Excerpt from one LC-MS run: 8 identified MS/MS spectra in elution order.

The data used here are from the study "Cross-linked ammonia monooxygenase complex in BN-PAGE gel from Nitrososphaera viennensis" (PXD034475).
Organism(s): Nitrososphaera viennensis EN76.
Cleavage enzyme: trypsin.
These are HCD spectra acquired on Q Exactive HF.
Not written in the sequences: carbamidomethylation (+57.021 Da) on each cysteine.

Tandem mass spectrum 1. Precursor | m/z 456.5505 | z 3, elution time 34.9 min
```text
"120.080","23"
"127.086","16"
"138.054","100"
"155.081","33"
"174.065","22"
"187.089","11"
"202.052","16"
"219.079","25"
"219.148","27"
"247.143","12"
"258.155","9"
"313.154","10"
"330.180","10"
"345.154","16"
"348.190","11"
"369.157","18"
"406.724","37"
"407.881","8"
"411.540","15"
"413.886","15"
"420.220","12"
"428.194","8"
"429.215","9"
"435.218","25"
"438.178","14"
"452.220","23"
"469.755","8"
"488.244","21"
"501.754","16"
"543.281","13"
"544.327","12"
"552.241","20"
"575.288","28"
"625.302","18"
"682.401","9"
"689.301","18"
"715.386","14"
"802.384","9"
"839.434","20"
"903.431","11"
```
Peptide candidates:
#1 AM[+15.9949]FVTLHTEM[+15.9949]R 99%
Molecular formula: C58H94N16O18S2
Bond coverage: 6 of 10
Protein match: Sulfate adenylyltransferase (sat, A0A060HJQ1)
Taxon: Nitrososphaera viennensis
Fragment assignments: y4+ = 552.24, y5+ = 689.30, y5++ = 345.15, y6+ = 802.38, y7+ = 903.43, y7++ = 452.22, y8++ = 501.75, y9++ = 575.29, b2+ = 219.08, y2-CH4SO+ = 258.16, y4-CH4SO+ = 488.24, y5-CH4SO+ = 625.30, y5-CH4SO++ = 313.15, y7-CH4SO+ = 839.43, y7-CH4SO++ = 420.22, y8-CH4SO++ = 469.76, b2-CH4SO+ = 155.08, parent-CH4SO+++ = 435.22, int FVT-H2O = 330.18, int FVT = 348.19, immonium F = 120.08

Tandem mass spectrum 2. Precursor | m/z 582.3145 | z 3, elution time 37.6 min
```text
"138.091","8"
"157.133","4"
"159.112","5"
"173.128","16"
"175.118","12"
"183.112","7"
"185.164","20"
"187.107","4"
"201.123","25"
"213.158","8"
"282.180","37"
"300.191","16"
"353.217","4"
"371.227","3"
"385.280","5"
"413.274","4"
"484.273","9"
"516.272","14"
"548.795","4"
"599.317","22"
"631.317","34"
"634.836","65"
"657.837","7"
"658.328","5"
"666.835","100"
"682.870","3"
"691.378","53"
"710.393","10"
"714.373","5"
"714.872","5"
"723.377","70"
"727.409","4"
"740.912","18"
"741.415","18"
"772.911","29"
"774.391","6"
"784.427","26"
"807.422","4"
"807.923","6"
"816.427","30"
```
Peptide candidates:
#1 LSVIATETRPVM[+15.9949]QGAR 99%
Molecular formula: C73H129N23O24S
Bond coverage: 8 of 15
Protein match: Putative methylthioribose-1-phosphate isomerase (mtnA, A0A060HVE8)
Taxon: Nitrososphaera viennensis
Fragment assignments: y1+ = 175.12, y7+ = 774.39, y9++ = 516.27, y11++ = 631.32, y12++ = 666.84, y13++ = 723.38, y14++ = 772.91, y15++ = 816.43, b2+ = 201.12, b3+ = 300.19, b4+ = 413.27, y7-CH4SO+ = 710.39, y9-CH4SO++ = 484.27, y11-CH4SO++ = 599.32, y12-CH4SO++ = 634.84, y12-H2O++ = 657.84, y12-NH3++ = 658.33, y13-CH4SO++ = 691.38, y13-H2O++ = 714.37, y14-CH4SO++ = 740.91, y15-CH4SO++ = 784.43, y15-H2O++ = 807.42, b2-H2O+ = 183.11, b3-H2O+ = 282.18, a2+ = 173.13, a4+ = 385.28, int SV-CO = 159.11, int VI-CO = 185.16, int SV = 187.11, int VI = 213.16, int SVIA = 371.23, y13-H2O++ M+1 = 714.87, y14-CH4SO++ M+1 = 741.42, y15-H2O++ M+1 = 807.92

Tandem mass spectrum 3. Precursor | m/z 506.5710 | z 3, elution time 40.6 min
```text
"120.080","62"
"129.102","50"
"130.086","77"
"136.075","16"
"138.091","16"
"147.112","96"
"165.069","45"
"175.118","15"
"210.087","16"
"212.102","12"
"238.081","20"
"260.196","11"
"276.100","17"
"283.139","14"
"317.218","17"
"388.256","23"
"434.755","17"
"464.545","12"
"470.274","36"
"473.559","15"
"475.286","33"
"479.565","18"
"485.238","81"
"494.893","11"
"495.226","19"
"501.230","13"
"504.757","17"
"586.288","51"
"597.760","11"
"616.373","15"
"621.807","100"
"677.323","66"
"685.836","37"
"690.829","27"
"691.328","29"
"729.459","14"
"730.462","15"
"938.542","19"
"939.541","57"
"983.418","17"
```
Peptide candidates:
#1 M[+15.9949]QAYRDDFSAGIK 99%
Molecular formula: C65H100N18O22S
Bond coverage: 9 of 12
Protein match: histidine kinase (NVIE_026350, A0A060HK76)
Taxon: Nitrososphaera viennensis
Fragment assignments: y1+ = 147.11, y2+ = 260.20, y3+ = 317.22, y4+ = 388.26, y5+ = 475.29, y9++ = 504.76, y10++ = 586.29, y11++ = 621.81, y12++ = 685.84, b2+ = 276.10, y1-H2O+ = 129.10, y1-NH3+ = 130.09, y12-NH3++ = 677.32, b2-CH4SO+ = 212.10, b3-CH4SO+ = 283.14, parent-CH4SO+++ = 485.24, immonium F = 120.08, immonium Y = 136.08

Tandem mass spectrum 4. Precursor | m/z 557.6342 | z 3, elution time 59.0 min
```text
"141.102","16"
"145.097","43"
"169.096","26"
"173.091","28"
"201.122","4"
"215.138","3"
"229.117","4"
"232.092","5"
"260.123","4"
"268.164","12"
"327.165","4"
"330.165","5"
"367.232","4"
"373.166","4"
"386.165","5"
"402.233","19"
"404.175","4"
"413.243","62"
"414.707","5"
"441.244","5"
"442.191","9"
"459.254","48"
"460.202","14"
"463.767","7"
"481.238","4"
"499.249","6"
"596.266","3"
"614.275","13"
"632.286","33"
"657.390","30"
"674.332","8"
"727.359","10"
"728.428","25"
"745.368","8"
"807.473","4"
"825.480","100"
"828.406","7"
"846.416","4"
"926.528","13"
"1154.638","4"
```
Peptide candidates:
#1 TASGSIDITPAVVGPGTK 99%
Molecular formula: C72H123N19O26
Bond coverage: 11 of 17
Protein match: Uncharacterized protein (NVIE_016740, A0A060HS03)
Taxon: Nitrososphaera viennensis
Fragment assignments: y4+ = 402.23, y5+ = 459.25, y7+ = 657.39, y8+ = 728.43, y9+ = 825.48, y9++ = 413.24, y10+ = 926.53, y10++ = 463.77, y12+ = 1154.64, b2+ = 173.09, b3+ = 260.12, b5+ = 404.18, b7+ = 632.29, b8+ = 745.37, b9+ = 846.42, y5-H2O+ = 441.24, y9-H2O+ = 807.47, b5-H2O+ = 386.17, b6-H2O+ = 499.25, b7-H2O+ = 614.28, b8-H2O+ = 727.36, b9-H2O+ = 828.41, a2+ = 145.10, int PA-CO = 141.10, int PA = 169.10, int SI = 201.12, int IT = 215.14, int ID = 229.12, int SGS = 232.09, int PAV = 268.16, int DIT = 330.17, int PAVV = 367.23

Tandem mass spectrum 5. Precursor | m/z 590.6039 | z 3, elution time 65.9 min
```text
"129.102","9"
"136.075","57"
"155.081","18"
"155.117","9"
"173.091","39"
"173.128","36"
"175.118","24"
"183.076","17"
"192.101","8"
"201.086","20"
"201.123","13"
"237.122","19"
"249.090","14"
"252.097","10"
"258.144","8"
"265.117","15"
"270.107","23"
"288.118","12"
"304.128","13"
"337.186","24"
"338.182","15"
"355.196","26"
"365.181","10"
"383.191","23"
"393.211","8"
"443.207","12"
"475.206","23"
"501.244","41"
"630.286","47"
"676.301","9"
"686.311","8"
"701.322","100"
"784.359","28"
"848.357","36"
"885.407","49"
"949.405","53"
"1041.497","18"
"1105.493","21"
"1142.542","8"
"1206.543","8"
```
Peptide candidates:
#1 EASIYTGVTM[+15.9949]AEYYR 99%
Molecular formula: C78H116N18O27S
Bond coverage: 11 of 14
Protein match: A-type ATP synthase subunit A (atpA, A0A060HN08)
Taxon: Nitrososphaera viennensis
Fragment assignments: y1+ = 175.12, y2+ = 338.18, y3+ = 501.24, y4+ = 630.29, y5+ = 701.32, y6+ = 848.36, y7+ = 949.41, y7++ = 475.21, y9+ = 1105.49, y10+ = 1206.54, b2+ = 201.09, b3+ = 288.12, y6-CH4SO+ = 784.36, y7-CH4SO++ = 443.21, y9-CH4SO+ = 1041.50, y10-CH4SO+ = 1142.54, y11-H2O++ = 676.30, b2-H2O+ = 183.08, b3-H2O+ = 270.11, b4-H2O+ = 383.19, a2+ = 173.09, parent++ = 885.41, int SI-CO = 173.13, int SI = 201.12, int YT-CO = 237.12, int TM[+15.9949] = 249.09, int TGV = 258.14, int YT = 265.12, immonium Y = 136.08

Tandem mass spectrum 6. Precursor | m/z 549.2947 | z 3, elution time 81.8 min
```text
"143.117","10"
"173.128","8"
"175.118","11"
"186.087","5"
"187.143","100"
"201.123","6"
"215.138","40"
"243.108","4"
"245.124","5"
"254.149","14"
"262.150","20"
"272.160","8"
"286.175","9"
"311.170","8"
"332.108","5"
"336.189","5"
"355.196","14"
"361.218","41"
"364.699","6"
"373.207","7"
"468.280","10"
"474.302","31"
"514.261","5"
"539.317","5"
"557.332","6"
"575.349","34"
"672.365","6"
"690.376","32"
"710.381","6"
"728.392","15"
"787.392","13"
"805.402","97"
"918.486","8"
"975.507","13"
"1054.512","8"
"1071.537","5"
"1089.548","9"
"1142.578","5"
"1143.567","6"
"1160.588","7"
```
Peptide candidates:
#1 TLASIANGLDDTLVSR 99%
Molecular formula: C69H120N20O26
Bond coverage: 14 of 15
Protein match: Flavin prenyltransferase UbiX (ubiX, A0A060HHC5)
Taxon: Nitrososphaera viennensis
Fragment assignments: y1+ = 175.12, y2+ = 262.15, y3+ = 361.22, y4+ = 474.30, y5+ = 575.35, y6+ = 690.38, y7+ = 805.40, y8+ = 918.49, y9+ = 975.51, y10+ = 1089.55, y11+ = 1160.59, b2+ = 215.14, b3+ = 286.18, b4+ = 373.21, b6+ = 557.33, b8+ = 728.39, b11+ = 1071.54, y2-NH3+ = 245.12, y6-H2O+ = 672.37, y7-H2O+ = 787.39, y11-H2O+ = 1142.58, y11-NH3+ = 1143.57, b4-H2O+ = 355.20, b5-H2O+ = 468.28, b6-H2O+ = 539.32, b8-H2O+ = 710.38, a2+ = 187.14, int SI-CO = 173.13, int AN = 186.09, int SI = 201.12, int ANG = 243.11, int LAS-H2O = 254.15, int LAS = 272.16, int DDT = 332.11

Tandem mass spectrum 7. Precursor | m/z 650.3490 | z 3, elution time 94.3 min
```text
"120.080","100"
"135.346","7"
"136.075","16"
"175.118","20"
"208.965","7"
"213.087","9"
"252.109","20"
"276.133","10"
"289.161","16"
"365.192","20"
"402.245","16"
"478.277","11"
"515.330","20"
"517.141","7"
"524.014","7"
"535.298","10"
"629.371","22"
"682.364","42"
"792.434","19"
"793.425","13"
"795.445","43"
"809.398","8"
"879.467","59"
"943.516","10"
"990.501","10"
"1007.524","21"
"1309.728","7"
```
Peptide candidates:
#1 NHLIGFIFQSYNLINR 99%
Molecular formula: C91H137N25O23
Bond coverage: 14 of 15
Protein match: ABC efflux transporter, ATP-binding protein (NVIE_028580, A0A060HVQ3)
Taxon: Nitrososphaera viennensis
Fragment assignments: y1+ = 175.12, y2+ = 289.16, y3+ = 402.25, y4+ = 515.33, y5+ = 629.37, y6+ = 792.43, y7+ = 879.47, y8+ = 1007.52, b2+ = 252.11, b3+ = 365.19, b4+ = 478.28, b5+ = 535.30, b6+ = 682.36, b7+ = 795.45, y8-NH3+ = 990.50, int FQ = 276.13, immonium F = 120.08, immonium Y = 136.08

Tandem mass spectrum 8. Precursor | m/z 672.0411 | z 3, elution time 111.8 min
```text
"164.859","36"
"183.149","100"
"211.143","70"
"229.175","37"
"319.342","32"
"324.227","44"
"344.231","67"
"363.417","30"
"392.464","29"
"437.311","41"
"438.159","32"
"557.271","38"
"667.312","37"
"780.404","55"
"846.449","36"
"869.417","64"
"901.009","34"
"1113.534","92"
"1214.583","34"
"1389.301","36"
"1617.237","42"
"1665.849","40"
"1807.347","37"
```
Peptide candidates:
#1 LPLILIHTPFGLDFFDR 90%
Molecular formula: C99H148N22O23
Bond coverage: 6 of 16
Protein match: Putative peptidase M50 (NVIE_006490, A0A060HH13)
Taxon: Nitrososphaera viennensis
Fragment assignments: y7+ = 869.42, y9+ = 1113.53, y9++ = 557.27, y10+ = 1214.58, b2+ = 211.14, b3+ = 324.23, b4+ = 437.31, y11-H2O++ = 667.31, y13-H2O++ = 780.40, a2+ = 183.15